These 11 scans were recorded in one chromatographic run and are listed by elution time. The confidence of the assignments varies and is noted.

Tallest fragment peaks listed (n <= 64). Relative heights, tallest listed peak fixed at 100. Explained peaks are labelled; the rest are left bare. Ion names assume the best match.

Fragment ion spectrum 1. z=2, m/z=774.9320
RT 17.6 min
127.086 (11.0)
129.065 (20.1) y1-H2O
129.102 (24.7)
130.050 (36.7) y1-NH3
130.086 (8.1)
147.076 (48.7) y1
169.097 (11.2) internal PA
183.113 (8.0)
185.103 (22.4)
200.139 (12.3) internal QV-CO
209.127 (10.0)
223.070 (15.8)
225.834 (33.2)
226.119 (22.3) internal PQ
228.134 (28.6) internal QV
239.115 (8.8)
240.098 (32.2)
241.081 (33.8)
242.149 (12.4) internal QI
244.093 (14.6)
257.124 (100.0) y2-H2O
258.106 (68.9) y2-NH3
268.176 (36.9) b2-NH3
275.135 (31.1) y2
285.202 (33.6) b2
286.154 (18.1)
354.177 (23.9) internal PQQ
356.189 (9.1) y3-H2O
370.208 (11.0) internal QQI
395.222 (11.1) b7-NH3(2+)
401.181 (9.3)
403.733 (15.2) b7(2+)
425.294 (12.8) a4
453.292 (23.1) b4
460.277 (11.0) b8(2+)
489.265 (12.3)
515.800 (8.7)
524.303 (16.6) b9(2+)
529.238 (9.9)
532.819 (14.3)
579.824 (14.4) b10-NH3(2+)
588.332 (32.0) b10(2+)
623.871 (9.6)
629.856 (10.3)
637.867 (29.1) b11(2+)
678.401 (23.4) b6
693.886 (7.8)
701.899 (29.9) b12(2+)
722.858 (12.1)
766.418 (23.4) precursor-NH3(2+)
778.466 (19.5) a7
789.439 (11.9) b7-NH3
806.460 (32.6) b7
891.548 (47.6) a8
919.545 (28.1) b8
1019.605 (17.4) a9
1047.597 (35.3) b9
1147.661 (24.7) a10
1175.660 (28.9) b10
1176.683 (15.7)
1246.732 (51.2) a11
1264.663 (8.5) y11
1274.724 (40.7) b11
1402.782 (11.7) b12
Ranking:
#1 KRPAPQQIQQVQQ: 99%
Matched intensity: 76% | Observed mass: 1547.849 Da | Residues the ladder does not order: K1-R2, P3-A4, P5-Q6

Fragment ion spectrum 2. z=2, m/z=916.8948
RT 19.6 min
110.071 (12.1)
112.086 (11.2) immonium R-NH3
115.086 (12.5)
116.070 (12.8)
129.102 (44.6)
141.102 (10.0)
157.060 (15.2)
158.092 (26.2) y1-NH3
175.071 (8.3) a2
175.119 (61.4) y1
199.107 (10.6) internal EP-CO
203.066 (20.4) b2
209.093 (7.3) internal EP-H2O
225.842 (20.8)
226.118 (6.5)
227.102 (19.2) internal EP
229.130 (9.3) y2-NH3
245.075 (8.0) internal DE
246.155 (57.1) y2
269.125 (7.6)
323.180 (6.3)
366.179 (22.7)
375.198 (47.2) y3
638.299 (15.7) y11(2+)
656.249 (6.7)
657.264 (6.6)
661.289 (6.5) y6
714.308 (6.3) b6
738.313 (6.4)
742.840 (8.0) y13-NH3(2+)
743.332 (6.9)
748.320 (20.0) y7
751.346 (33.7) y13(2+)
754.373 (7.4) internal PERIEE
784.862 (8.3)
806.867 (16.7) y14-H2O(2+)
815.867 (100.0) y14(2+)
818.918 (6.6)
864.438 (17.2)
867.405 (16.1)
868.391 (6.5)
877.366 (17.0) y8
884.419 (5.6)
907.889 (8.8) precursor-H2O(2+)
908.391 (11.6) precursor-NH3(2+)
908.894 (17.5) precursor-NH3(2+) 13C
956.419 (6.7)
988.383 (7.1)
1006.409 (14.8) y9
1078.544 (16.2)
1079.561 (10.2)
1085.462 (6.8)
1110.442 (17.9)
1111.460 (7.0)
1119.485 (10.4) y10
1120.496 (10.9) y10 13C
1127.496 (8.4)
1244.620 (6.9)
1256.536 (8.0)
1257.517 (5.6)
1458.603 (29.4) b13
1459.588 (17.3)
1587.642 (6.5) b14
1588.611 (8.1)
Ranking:
#1 SDEPERIEESGNDEAR: 99%
Matched intensity: 62% | Observed mass: 1831.775 Da | Residues the ladder does not order: S1-D2, P4-E5, G11-D13

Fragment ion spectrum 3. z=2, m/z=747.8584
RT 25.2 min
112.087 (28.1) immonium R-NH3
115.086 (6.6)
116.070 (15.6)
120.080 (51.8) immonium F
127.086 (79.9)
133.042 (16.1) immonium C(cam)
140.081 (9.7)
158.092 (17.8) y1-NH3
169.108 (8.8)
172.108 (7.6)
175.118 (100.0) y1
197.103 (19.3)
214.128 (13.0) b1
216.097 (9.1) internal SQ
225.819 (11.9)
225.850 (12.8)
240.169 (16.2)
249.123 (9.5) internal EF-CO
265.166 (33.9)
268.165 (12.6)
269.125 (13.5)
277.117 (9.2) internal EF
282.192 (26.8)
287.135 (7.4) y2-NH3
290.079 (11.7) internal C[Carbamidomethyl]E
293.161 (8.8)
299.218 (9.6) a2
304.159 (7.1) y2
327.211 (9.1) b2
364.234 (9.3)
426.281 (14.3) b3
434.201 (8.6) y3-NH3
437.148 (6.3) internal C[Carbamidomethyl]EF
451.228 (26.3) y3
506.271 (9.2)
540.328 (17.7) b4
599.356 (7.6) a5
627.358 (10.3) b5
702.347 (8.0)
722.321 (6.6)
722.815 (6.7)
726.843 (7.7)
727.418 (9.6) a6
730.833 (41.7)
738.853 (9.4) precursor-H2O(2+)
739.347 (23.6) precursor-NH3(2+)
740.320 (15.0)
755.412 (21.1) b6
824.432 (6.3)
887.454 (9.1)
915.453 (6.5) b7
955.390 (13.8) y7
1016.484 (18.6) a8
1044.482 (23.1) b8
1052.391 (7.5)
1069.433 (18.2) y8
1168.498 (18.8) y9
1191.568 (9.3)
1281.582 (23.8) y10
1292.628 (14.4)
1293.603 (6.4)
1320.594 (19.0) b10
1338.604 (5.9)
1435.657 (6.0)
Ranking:
#1 [Carbamidomethyl]-RLVNSQC[Carbamidomethyl]EFER: 85%
#2 something unlisted: 15%
Matched intensity: 57% | Observed mass: 1493.702 Da | Residues the ladder does not order: none

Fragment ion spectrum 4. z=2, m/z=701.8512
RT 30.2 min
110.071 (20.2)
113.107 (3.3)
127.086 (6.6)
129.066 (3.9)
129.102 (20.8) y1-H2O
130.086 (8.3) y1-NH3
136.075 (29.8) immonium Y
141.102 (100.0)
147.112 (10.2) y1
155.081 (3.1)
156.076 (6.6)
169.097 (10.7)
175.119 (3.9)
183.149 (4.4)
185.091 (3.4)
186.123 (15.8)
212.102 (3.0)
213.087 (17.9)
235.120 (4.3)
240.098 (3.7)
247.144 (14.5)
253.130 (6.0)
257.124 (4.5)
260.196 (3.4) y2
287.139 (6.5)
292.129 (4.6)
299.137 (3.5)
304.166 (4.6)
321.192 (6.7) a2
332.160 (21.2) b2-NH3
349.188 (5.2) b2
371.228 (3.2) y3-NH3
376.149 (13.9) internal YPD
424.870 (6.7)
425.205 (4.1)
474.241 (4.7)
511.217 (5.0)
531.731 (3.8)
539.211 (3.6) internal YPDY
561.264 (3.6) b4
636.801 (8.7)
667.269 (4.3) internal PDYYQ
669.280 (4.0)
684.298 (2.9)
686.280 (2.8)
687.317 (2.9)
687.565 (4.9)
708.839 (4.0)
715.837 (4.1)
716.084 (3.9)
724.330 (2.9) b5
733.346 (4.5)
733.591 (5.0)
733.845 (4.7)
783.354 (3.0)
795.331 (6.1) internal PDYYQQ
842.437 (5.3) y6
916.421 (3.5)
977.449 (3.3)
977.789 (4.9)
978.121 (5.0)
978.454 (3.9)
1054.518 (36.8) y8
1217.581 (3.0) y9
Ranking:
#1 K[Carbamidomethyl]YPDYYQQIK: 70%
#2 [Carbamidomethyl]-KYPDYYQQIK: 20%
Observed mass: 1401.688 Da

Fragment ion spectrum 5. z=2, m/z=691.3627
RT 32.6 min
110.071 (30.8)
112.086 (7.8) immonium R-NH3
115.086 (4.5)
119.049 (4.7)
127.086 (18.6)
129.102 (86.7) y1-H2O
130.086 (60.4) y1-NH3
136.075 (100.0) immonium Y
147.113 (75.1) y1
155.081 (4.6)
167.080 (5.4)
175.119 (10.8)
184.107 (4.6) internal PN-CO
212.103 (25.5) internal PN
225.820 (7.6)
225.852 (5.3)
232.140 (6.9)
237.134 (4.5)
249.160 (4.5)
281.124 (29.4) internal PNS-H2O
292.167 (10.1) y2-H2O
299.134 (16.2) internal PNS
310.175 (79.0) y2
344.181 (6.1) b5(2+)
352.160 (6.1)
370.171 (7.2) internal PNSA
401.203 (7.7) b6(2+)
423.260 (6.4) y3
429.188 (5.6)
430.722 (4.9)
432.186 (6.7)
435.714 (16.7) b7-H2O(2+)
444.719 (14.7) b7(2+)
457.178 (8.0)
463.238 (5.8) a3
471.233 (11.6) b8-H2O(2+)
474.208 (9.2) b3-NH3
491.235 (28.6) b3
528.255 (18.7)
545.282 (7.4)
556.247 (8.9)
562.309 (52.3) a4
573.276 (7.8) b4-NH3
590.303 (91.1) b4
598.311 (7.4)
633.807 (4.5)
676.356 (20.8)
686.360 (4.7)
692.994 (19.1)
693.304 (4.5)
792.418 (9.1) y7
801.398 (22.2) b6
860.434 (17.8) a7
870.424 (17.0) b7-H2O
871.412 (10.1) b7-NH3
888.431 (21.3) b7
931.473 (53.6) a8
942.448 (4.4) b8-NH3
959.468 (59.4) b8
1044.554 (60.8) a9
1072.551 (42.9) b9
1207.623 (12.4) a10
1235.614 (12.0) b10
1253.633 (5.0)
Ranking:
#1 [Carbamidomethyl]-RYNVPNSAIYK: 30%
#2 something unlisted: 70%
Observed mass: 1380.711 Da

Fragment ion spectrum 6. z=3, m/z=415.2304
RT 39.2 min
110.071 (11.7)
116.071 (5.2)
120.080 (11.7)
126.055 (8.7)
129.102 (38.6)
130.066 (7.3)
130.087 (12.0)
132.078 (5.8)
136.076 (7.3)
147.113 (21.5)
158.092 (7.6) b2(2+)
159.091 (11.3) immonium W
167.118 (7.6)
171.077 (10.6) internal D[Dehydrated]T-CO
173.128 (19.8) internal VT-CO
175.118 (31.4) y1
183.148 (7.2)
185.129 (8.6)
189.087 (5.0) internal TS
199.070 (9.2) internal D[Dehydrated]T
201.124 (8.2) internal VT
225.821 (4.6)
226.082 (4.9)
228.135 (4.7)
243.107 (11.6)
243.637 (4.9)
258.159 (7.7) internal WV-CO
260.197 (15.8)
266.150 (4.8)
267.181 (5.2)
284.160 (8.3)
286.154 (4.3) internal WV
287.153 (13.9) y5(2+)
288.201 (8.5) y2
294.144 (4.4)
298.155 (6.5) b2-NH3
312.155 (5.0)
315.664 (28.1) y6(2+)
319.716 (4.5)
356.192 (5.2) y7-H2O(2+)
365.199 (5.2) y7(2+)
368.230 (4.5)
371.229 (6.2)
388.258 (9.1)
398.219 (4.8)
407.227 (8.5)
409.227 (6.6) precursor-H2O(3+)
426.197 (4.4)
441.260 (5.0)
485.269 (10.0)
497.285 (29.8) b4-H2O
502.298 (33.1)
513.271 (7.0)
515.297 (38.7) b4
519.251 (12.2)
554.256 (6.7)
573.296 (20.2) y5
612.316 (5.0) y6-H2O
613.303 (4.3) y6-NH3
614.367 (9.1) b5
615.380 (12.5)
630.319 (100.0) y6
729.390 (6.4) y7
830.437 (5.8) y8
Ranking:
#1 KWVTVGD[Dehydrated]TSLR: 30%
#2 KWVTVGDT[Dehydrated]SLR: 30%
#3 KWVTVGDTS[Dehydrated]LR: 25%
Observed mass: 1242.669 Da

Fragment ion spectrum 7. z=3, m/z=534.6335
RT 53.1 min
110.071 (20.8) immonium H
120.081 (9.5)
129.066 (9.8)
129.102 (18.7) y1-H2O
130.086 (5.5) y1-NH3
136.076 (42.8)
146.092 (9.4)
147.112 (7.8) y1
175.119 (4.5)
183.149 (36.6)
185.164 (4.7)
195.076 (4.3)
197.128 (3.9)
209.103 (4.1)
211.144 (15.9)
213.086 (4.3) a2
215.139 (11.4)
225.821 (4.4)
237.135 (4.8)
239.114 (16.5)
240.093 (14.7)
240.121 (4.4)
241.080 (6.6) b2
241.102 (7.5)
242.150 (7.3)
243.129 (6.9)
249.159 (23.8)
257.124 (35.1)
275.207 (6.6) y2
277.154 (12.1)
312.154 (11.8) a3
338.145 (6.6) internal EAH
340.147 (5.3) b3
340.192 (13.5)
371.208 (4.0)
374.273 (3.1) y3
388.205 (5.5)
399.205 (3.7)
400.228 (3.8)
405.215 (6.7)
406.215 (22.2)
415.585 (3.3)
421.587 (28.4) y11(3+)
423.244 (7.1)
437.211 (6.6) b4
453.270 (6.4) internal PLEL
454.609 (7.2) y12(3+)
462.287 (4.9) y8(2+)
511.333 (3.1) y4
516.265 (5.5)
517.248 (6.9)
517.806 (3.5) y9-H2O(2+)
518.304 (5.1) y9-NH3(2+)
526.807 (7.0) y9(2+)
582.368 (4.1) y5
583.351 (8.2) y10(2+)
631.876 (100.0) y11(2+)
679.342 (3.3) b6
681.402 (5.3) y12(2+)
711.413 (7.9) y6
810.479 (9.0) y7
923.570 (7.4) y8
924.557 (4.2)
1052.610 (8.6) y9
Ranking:
#1 EE[Dehydrated]VPLELVEAHVKK: 45%
#2 E[Dehydrated]EVPLELVEAHVKK: 45%
Observed mass: 1600.879 Da

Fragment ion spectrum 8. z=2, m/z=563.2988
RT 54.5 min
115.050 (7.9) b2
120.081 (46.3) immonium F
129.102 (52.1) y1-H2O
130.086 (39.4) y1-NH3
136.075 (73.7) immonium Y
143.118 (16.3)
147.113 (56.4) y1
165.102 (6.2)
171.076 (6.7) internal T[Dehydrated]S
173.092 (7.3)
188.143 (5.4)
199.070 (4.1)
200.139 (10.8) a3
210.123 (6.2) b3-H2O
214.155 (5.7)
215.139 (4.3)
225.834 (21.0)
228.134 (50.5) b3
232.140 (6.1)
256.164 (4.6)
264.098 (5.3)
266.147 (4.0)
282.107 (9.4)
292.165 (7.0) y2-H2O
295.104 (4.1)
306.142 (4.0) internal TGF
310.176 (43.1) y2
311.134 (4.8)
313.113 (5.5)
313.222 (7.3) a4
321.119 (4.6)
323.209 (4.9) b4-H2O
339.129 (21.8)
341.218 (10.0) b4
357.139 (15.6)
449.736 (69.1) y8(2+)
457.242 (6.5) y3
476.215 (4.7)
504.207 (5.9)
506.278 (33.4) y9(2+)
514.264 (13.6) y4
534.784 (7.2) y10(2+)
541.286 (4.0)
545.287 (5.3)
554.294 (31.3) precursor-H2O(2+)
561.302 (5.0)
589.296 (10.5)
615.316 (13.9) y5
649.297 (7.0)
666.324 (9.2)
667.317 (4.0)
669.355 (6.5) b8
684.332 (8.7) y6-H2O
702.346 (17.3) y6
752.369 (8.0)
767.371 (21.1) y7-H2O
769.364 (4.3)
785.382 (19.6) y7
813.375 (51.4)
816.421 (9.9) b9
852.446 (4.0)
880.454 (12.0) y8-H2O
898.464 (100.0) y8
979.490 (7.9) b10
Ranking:
#1 GGILT[Dehydrated]STGFYK: 75%
#2 GGILTS[Dehydrated]TGFYK: 15%
Observed mass: 1124.583 Da

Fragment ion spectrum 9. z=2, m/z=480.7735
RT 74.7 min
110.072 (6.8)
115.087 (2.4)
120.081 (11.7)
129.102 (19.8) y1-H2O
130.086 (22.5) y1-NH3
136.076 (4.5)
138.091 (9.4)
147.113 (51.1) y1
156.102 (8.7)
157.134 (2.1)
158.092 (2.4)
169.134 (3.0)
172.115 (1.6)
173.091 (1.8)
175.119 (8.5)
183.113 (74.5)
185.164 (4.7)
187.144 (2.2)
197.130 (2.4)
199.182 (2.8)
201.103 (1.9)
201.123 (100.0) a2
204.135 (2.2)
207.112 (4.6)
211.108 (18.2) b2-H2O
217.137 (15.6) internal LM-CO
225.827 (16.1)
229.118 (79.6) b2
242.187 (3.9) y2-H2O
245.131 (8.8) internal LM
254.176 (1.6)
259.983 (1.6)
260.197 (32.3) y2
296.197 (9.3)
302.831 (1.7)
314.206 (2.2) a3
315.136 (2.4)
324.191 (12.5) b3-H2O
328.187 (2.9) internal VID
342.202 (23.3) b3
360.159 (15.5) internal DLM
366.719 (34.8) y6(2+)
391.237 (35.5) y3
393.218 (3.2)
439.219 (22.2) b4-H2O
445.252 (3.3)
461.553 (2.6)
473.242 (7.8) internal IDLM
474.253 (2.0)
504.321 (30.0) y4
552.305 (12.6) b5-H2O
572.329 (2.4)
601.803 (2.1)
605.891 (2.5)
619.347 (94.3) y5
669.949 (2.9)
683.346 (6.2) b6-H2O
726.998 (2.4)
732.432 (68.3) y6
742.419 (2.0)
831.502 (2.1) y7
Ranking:
#1 EVIDLMIK: 99%
Matched intensity: 77% | Observed mass: 959.532 Da | Residues the ladder does not order: none

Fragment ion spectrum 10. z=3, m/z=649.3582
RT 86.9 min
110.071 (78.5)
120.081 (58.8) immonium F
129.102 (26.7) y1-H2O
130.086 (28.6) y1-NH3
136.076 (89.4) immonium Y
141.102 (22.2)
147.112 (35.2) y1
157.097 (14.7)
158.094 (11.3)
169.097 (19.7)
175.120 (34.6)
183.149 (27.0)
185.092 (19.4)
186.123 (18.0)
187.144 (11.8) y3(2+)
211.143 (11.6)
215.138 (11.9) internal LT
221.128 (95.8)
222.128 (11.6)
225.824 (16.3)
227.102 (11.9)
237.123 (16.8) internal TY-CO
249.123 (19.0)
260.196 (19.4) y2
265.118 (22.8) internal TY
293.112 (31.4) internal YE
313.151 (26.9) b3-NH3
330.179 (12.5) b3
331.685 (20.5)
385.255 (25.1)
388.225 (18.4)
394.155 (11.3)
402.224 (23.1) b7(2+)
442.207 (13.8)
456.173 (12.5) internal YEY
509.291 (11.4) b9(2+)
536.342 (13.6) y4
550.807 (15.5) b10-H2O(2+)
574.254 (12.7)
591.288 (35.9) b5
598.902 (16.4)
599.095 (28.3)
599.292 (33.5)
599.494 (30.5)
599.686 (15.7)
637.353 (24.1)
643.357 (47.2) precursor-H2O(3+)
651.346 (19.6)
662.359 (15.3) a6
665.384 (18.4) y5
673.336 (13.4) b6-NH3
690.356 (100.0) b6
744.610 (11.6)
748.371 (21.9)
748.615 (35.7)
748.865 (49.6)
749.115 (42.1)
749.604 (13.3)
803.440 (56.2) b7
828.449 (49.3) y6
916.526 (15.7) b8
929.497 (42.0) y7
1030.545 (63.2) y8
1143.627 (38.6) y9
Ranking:
#1 SGK[Carbamidomethyl]FNVLLTTYEYIIK: 40%
#2 [Carbamidomethyl]-SGKFNVLLTTYEYIIK: 30%
#3 something unlisted: 30%
Observed mass: 1945.053 Da

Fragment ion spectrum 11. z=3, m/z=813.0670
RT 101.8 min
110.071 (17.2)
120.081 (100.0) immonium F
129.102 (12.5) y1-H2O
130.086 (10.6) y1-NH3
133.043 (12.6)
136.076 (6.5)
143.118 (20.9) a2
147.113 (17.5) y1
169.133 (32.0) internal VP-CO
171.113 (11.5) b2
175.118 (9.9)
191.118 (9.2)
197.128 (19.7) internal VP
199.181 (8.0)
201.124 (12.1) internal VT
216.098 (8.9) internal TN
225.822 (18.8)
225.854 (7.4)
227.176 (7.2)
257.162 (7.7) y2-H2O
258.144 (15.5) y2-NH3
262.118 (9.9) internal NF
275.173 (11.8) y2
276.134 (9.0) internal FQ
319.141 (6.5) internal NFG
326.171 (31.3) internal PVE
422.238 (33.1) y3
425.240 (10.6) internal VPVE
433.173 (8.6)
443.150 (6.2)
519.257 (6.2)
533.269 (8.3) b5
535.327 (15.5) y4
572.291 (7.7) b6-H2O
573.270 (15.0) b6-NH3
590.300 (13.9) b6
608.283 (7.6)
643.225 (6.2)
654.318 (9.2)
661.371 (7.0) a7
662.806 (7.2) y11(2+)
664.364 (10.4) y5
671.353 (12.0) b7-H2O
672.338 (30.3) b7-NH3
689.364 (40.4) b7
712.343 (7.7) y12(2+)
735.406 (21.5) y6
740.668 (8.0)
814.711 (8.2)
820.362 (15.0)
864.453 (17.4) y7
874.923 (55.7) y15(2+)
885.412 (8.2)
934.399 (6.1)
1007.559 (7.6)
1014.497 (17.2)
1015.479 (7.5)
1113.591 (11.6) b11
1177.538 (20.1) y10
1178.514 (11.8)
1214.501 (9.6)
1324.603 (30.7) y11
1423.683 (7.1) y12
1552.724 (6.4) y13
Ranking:
#1 AVTNFGVPVEVFD[Dehydrated]SEEAEIFQK: 45%
#2 AVTNFGVPVEVFDS[Dehydrated]EEAEIFQK: 25%
#3 AVTNFGVPVEVFDSE[Dehydrated]EAEIFQK: 20%
Observed mass: 2436.179 Da

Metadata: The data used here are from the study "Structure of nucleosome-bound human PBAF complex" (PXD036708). The specimen is from Homo sapiens. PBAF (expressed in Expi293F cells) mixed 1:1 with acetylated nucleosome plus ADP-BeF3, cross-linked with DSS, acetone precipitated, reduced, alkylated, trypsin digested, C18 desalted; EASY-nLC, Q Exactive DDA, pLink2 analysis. Recorded for this sample: strain: Expi293F; material: purified recombinant PBAF complex bound to acetylated nucleosome; treatment: DSS cross-linking with ADP-BeF3. Protein digestion was performed with trypsin. Mass spectrometer Q Exactive, fragmentation HCD.